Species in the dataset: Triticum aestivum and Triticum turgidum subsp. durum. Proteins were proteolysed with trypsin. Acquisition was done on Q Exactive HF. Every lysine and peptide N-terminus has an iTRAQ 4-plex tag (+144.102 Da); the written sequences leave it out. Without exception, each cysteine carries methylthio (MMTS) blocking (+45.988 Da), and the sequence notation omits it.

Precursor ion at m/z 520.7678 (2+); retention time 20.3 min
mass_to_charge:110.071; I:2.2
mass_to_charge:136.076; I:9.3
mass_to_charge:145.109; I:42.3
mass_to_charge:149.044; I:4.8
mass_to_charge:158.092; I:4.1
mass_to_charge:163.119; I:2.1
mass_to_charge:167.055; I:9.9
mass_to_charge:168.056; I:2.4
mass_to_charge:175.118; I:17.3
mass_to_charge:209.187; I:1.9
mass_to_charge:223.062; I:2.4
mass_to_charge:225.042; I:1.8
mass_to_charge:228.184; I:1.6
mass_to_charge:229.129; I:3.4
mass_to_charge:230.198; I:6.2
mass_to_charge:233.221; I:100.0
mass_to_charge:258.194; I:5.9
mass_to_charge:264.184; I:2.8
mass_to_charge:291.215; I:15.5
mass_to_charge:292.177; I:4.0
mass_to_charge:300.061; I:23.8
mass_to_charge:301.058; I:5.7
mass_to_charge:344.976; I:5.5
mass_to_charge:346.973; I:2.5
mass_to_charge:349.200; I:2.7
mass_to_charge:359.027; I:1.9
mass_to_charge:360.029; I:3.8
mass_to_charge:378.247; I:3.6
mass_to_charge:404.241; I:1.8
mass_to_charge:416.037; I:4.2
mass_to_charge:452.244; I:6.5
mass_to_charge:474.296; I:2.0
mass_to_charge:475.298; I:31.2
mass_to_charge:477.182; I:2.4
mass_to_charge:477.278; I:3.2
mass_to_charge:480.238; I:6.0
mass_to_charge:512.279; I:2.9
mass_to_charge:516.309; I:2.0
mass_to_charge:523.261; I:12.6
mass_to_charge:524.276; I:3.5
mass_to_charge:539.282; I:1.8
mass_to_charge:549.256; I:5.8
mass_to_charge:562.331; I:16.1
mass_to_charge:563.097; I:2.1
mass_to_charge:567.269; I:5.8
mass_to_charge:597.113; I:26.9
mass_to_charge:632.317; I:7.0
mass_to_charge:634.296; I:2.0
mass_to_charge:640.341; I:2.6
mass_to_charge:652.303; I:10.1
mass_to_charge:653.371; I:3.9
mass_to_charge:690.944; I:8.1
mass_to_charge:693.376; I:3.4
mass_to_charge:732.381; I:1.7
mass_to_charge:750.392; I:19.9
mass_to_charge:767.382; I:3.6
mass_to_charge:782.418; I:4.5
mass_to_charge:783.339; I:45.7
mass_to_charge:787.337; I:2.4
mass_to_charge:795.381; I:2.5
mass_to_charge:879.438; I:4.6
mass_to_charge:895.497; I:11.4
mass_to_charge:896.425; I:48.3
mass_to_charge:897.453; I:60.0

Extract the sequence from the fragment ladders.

The precursor m/z of 520.7678 at charge 2+ translates to a neutral mass of 1039.521 Da.

y fragments, read from the C-terminus, starting with one water and one proton (19.018):
y1 175.118: +156.100 = R
y? 523.261: +348.143 = a stretch of undetermined residues
y? 652.303: +129.042 = E
y? 783.339: +131.036 = M
Subtract the last y ion from the whole peptide (MH+): 257.19 = L/I with the terminal +144.10

b ladder from the N-terminus, baseline proton = 1.007:
b1 258.194: +257.187 = L/I with the terminal +144.10
b? 632.317: +374.123 = a stretch of undetermined residues
b? 795.381: +163.064 = Y
MH+ - H2O - last b ion: 227.14 = maybe A + R, or L/I + N, or Q + V; order not shown

The complement of y 523.261 lies 114.04 from b 632.317: perhaps N, or G + G
The complement of y 175.118 lies 71.04 from b 795.381: A

Combined: LME(114.04 Da)YAR. These steps give only the mass of each gap. Any L could be I.

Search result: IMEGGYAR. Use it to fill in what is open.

114.04 = GG (calculated 114.043)
The whole peptide comes to 1039.524 Da, against 1039.521 measured.

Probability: 99%
Interpreted peaks: y7+ = 783.34; cleaved tag = 145.11; y1+ = 175.12; y5+ = 523.26; y6+ = 652.30; immonium Y = 136.08; b5+ = 632.32; a1+ = 230.20; b1+ = 258.19; y1-NH3+ = 158.09; a6+ = 767.38; y2-NH3+ = 229.13; b6+ = 795.38; y6-H2O+ = 634.30
Another precursor seems to contribute: FGMSPSK, charge 2, m/z 521.29; its peaks: y1+ = 291.22; b2+ = 349.20; y2+ = 378.25; y3+ = 475.30; b3+ = 480.24; y4+ = 562.33; b4+ = 567.27; y6+ = 750.39